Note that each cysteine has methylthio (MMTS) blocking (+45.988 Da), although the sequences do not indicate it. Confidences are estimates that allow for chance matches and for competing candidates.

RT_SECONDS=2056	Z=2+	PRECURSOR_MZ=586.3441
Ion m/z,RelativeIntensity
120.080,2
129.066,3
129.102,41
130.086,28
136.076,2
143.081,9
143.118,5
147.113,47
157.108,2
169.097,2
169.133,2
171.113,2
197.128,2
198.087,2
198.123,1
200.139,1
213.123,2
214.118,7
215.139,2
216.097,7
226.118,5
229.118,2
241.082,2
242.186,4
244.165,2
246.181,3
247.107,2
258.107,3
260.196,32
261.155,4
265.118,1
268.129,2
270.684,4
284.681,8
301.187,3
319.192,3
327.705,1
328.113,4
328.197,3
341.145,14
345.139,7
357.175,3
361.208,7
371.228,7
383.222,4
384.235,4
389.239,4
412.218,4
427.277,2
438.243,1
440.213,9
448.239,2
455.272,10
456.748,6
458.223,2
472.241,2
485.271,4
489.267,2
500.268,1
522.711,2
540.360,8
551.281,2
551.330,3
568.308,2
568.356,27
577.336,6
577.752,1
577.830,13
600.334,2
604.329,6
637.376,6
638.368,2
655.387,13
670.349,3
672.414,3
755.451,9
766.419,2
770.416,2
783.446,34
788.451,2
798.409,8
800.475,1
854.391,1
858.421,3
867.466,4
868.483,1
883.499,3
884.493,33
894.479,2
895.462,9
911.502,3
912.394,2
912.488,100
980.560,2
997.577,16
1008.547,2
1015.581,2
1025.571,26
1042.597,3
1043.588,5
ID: RVQAISQELK
How sure: 99%
Mods: none
Theoretical neutral mass: 1170.6721 Da
Precursor mass error: +1.3 ppm
Bonds covered: 8 of 9
Protein's organism: Marchantia polymorpha
Measured neutral mass: 1170.674 Da
Fragment assignments: y(1)-H2O at 129.102; y(1)-NH3 at 130.086; y(1) at 147.113; int. SQ-H2O at 198.087; int. SQ at 216.097; y(2)-H2O at 242.186; int. QE at 258.107; y(2) at 260.196; b(5)++ at 284.681; b(6)-H2O++ at 319.192; b(6)++ at 328.197; int. SQE at 345.139; y(3)-H2O at 371.228; b(7)-H2O++ at 383.222; b(3) at 384.235; y(3) at 389.239; a(4) at 427.277; b(4)-NH3 at 438.243; b(8)-NH3++ at 448.239; b(4) at 455.272; b(8)++ at 456.748; int. ISQE at 458.223; y(4)-NH3 at 500.268; a(5) at 540.360; b(5)-NH3 at 551.330; b(5) at 568.356; prec-H2O++ at 577.336; prec-NH3++ at 577.830; y(5) at 604.329; b(6)-H2O at 637.376; b(6) at 655.387; a(7) at 755.451; b(7)-NH3 at 766.419; b(7) at 783.446; y(7) at 788.451; a(8) at 884.493; b(8)-H2O at 894.479; b(8)-NH3 at 895.462; b(8) at 912.488; a(9) at 997.577; b(9)-NH3 at 1008.547; y(9) at 1015.581; b(9) at 1025.571

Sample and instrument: The sample is from Marchantia polymorpha. Proteolysis was carried out with trypsin. Setup: Orbitrap Exploris 480, HCD.